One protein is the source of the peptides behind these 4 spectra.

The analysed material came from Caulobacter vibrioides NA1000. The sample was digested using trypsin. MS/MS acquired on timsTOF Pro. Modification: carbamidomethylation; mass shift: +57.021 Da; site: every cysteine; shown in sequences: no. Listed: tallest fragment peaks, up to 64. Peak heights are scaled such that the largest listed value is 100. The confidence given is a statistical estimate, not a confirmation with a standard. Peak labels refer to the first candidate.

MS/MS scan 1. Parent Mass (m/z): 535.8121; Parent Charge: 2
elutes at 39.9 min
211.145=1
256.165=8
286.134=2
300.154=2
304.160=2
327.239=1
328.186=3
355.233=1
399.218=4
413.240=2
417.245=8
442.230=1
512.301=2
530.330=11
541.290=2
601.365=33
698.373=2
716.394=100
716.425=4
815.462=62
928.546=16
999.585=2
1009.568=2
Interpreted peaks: 304.16 y2 | 417.25 y3 | 530.33 y4 | 601.37 y5 | 716.39 y6 | 815.46 y7 | 928.55 y8 | 999.59 y9 | 256.17 b3 | 355.23 b4 | 541.29 b6 | 698.37 y6-H2O | 327.24 a4 | 300.15 internal DAL | 328.19 internal LVD | 413.24 internal DALL
Top hit: AALVDALLER (confidence 99%)

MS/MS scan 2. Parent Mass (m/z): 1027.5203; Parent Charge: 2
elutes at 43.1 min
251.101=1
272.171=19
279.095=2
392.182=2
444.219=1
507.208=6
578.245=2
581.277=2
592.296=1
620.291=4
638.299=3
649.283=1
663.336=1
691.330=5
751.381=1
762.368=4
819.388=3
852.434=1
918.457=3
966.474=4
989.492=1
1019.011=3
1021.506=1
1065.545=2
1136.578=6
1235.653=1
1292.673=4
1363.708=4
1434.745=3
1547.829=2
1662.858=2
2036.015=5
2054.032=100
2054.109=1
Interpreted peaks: 272.17 y2 | 444.22 y4 | 581.28 y5 | 638.30 y6 | 751.38 y7 | 852.43 y8 | 966.47 y9 | 1065.55 y10 | 1136.58 y11 | 1235.65 y12 | 1292.67 y13 | 1363.71 y14 | 1434.75 y15 | 1547.83 y16 | 1662.86 y17 | 279.10 b2 | 392.18 b3 | 507.21 b4 | 620.29 b5 | 691.33 b6 | 762.37 b7 | 819.39 b8 | 918.46 b9 | 989.49 b10 | 251.10 a2 | 592.30 a5 | 663.34 a6 | 1019.01 p-NH3^2 | 2054.03 p
Top hit: DYLDLAAGVAVNTLGHGDPR (confidence 99%)

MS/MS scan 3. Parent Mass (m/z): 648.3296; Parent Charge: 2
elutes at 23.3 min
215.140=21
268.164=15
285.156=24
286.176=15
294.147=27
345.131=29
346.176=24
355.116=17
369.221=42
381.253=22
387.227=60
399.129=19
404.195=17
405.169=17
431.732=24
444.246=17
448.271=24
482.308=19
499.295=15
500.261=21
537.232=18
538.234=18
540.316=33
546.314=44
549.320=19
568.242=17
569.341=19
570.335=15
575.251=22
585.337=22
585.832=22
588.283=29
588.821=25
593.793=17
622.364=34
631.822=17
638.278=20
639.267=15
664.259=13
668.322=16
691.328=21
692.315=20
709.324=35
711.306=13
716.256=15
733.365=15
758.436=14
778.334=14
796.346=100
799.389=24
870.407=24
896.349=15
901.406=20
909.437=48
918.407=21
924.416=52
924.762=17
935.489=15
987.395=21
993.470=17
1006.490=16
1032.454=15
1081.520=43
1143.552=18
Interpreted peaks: 294.15 y2 | 537.23 y4 | 638.28 y5 | 709.32 y6 | 796.35 y7 | 909.44 y8 | 1081.52 y10 | 215.14 b2 | 286.18 b3 | 387.23 b4 | 404.20 y3-H2O | 778.33 y7-H2O | 993.47 y9-NH3 | 268.16 b3-H2O
Top hit: TLATISATDQM[Oxidation]K (confidence 99%)

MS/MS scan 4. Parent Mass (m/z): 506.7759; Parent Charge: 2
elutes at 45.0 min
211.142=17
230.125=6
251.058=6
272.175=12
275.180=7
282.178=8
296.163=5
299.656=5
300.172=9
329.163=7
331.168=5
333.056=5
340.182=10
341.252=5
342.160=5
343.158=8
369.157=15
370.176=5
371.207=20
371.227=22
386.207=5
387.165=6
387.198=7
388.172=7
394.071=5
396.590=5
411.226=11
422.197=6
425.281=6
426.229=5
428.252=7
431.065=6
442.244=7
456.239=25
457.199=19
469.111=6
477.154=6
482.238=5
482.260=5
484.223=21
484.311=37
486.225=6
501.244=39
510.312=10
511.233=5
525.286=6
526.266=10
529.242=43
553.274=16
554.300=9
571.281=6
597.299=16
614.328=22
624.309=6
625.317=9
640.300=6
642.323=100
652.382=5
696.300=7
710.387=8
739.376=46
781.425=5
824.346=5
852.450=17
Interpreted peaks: 371.23 y4 | 484.31 y5 | 343.16 b4 | 529.24 b5 | 642.32 b6 | 739.38 b7 | 852.45 b8 | 511.23 b5-H2O | 624.31 b6-H2O | 501.24 a5 | 614.33 a6 | 282.18 internal PIA | 369.16 internal EAW-H2O | 371.21 internal AWL | 387.17 internal EAW
Top hit: AAEAWLPIAA (confidence 99%)

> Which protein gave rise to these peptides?
Acetylornithine aminotransferase 1 (argD1, Q9AAL3).

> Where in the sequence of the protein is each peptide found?
DYLDLAAGVAVNTLGHGDPR (30-49), TLATISATDQMK (132-143), AALVDALLER (302-311), AAEAWLPIAA (383-392).

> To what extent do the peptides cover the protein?
52 of its 392 residues (13%).